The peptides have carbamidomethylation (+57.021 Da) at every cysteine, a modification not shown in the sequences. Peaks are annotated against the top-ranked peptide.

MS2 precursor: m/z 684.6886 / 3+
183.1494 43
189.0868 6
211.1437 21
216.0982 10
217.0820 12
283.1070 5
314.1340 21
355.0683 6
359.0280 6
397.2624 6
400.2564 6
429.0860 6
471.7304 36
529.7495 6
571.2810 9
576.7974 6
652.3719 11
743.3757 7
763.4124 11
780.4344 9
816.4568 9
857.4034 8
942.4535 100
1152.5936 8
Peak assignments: y3 +HLK at 397.2624, y6 +SPA at 652.3719, y7 +Q at 780.4344, b7 at 743.3757, b8 +N at 857.4034, b10²⁺ +NS at 529.7495, y7-NH3 at 763.4124
Top candidate: SRPSSDLNNSTLQSPAHLK (fairly confident, 90%)
PTMs: none | Intensity explained: 16% | Backbone bonds with an ion: 6 of 18

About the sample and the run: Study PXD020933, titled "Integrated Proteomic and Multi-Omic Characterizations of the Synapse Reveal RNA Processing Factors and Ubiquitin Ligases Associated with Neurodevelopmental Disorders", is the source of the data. The study's record names Homo sapiens and Mus musculus. Conditions of this sample: material: fetal cortex; time: third trimester; extract: postsynaptic density fraction. Protein cleavage by trypsin. Note that the data were acquired on Q Exactive with HCD fragmentation.